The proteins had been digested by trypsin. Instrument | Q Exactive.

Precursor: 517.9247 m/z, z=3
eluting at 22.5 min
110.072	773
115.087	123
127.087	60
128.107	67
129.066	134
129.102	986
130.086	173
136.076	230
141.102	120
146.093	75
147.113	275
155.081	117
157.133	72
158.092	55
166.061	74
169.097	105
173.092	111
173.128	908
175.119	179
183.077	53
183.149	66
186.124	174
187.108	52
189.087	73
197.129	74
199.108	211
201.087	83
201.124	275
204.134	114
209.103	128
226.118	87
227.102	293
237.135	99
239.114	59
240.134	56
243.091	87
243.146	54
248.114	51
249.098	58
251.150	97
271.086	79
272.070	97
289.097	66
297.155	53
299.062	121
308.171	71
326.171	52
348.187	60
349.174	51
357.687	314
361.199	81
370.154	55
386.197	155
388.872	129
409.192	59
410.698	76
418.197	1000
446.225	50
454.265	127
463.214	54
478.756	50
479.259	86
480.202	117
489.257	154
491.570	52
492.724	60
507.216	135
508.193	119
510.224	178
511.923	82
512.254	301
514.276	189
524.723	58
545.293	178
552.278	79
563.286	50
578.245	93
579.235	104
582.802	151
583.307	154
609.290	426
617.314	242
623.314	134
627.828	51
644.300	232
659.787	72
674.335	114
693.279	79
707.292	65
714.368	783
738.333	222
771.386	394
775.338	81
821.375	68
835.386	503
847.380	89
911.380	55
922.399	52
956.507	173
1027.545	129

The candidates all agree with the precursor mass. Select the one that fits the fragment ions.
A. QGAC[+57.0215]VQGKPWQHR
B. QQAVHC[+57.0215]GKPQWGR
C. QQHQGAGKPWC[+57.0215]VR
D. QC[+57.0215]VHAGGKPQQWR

D
How many b and y ions does each candidate match? 1 for A, 1 for B, 1 for C and 12 for D.

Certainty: 0.99
Peak identities:
ion	m/z
y1	175.119
y2	361.199
y3	489.257
y4	617.314
y5	714.368
y5^2	357.687
y8	956.507
y8^2	478.756
y9	1027.545
y9^2	514.276
y10^2	582.802
y10^3	388.872
b2	289.097
y1-17	158.092
y5-17^2	349.174
b2-18	271.086
b2-17	272.070
b3-18	370.154
b4-18	507.216
b4-17	508.193
b5-18	578.245
b5-17	579.235
b7-17	693.279
b8-17	821.375
b8-18^2	410.698
precursor-18^3	511.923
precursor-17^3	512.254
internal-GGK	243.146
internal-VHA	308.171
immonium H	110.072
y10^2+i	583.307